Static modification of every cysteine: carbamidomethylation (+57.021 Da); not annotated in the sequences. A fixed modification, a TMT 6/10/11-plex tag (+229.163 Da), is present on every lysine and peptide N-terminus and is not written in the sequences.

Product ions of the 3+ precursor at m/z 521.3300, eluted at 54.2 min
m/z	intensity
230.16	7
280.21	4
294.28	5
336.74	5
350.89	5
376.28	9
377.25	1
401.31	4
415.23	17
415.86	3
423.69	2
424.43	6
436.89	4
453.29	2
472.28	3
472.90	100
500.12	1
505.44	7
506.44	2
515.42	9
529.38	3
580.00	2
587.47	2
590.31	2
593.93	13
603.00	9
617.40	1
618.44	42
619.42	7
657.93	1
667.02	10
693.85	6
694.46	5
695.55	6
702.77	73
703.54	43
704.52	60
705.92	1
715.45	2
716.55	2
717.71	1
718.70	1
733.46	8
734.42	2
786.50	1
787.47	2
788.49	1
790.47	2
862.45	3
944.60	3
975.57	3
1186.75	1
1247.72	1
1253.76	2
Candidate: KIEDLEK
P(correct): 0.90
Formula: C62[13C]12H127N12[15N]3O20; Theoretical neutral mass: 1560.9695 Da; Precursor error: -0.9 ppm; Bond coverage: 6 of 6; Residues the ladder does not order: none
Peak labels:
* 294.28 = b1²⁺
* 350.89 = b2²⁺
* 376.28 = y1
* 377.25 = y1 iso1
* 415.23 = b3²⁺
* 472.90 = b4²⁺
* 505.44 = y2
* 506.44 = y2 iso1
* 515.42 = p-H2O³⁺
* 529.38 = b5²⁺
* 593.93 = b6²⁺
* 618.44 = y3
* 619.42 = y3 iso1
* 733.46 = y4
* 734.42 = y4 iso1
* 862.45 = y5
* 944.60 = b4
* 975.57 = y6
* 1186.75 = b6

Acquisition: Source species: Homo sapiens. Conditions of this sample: fraction: 5. The proteins were cleaved with trypsin. Tandem mass spectra were obtained on Orbitrap Fusion Lumos by means of CID fragmentation. MS2 resolution: low (0.5 m/z tolerance).